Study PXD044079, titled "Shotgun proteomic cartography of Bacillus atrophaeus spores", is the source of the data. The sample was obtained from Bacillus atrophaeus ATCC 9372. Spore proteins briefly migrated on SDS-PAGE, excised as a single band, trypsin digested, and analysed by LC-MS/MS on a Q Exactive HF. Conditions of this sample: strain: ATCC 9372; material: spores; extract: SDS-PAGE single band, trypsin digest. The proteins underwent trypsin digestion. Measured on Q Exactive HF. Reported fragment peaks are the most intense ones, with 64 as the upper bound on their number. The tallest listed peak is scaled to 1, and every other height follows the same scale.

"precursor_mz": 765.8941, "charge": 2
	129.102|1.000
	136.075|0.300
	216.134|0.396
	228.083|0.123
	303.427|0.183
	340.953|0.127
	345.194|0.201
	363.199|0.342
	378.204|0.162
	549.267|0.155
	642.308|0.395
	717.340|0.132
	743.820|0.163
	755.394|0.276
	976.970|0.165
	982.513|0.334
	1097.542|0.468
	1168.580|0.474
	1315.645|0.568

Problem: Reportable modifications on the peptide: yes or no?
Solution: The answer is yes: deamidation on N5.

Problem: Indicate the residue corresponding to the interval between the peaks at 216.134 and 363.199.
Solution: Peak-to-peak difference 147.065; matches phenylalanine (F), residue mass 147.068.

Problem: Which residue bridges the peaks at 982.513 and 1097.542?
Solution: A gap of 115.029 fits asparagine (N) with deamidation, residue mass 115.027.

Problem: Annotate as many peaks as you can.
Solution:
- 129.102: y1-H2O
- 136.075: imm Y
- 216.134: b2
- 345.194: b3-H2O
- 363.199: b3
- 378.204: y4
- 549.267: b5
- 642.308: y6
- 755.394: y7
- 982.513: y10
- 1097.542: y11
- 1168.580: y12
- 1315.645: y13

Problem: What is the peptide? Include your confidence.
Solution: {"SKFAN(deam)GAVIYTSSGK": "99%"}

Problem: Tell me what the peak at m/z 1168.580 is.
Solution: What appears at m/z 1168.580 is y12, namely the last 12 residues (ANGAVIYTSSGK), charge 1+.

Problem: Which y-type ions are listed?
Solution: y4, y6, y7, y10, y11, y12 and y13.

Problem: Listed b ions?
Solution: b2, b3 and b5.

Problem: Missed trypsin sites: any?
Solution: Uncut after K2; total 1.